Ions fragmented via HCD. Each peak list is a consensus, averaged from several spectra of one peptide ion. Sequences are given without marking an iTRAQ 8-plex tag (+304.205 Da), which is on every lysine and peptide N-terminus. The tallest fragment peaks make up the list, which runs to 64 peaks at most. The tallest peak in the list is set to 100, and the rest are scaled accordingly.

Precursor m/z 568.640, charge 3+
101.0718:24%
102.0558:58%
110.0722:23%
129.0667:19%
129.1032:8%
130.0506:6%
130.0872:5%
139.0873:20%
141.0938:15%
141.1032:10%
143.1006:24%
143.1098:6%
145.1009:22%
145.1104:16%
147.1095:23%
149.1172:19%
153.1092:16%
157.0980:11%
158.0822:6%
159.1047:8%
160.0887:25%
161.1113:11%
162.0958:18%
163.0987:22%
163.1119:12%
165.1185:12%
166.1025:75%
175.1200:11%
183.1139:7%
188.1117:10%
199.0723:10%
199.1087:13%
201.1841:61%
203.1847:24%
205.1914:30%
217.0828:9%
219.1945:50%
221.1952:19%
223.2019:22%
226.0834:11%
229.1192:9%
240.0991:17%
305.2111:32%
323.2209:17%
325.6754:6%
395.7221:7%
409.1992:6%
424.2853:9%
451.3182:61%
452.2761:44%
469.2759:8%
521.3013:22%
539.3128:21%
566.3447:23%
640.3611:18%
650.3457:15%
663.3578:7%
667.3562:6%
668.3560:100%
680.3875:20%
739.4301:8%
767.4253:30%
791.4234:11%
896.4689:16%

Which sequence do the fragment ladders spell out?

Neutral mass 1702.898 Da (precursor m/z 568.640, 3+).

From the C-terminus, the y series, with water plus one proton (19.018) as its origin:
y1 451.3182: +432.3004 = K(+304.21)
y2 566.3447: +115.0265 = D
y3 680.3875: +114.0428 = N
From the last y ion to the whole peptide (MH+): 1023.52 = residues left unassigned

b series read N-terminus first; origin at a proton (1.007):
b1 452.2761: +451.2688 = F with the terminal +304.21
b2 539.3128: +87.0367 = S
b3 668.3560: +129.0432 = E
b4 767.4253: +99.0693 = V
b5 896.4689: +129.0436 = E

b 896.4689 plus y 680.3875 differs from the neutral mass plus two protons by 128.06 = Q

The assignment is FSEVEQNDK, and calculation gives its mass as 1702.899 Da.

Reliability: almost certain
Explained peaks:
- 101.0718: immonium Q
- 102.0558: immonium E
- 305.2111: cleaved tag
- 395.7221: y4-H2O^2
- 424.2853: a1
- 451.3182: y1
- 452.2761: b1
- 521.3013: b2-H2O
- 539.3128: b2
- 566.3447: y2
- 640.3611: a3
- 650.3457: b3-H2O
- 663.3578: y3-NH3
- 668.3560: b3
- 680.3875: y3
- 739.4301: a4
- 767.4253: b4
- 791.4234: y4-NH3
- 896.4689: b5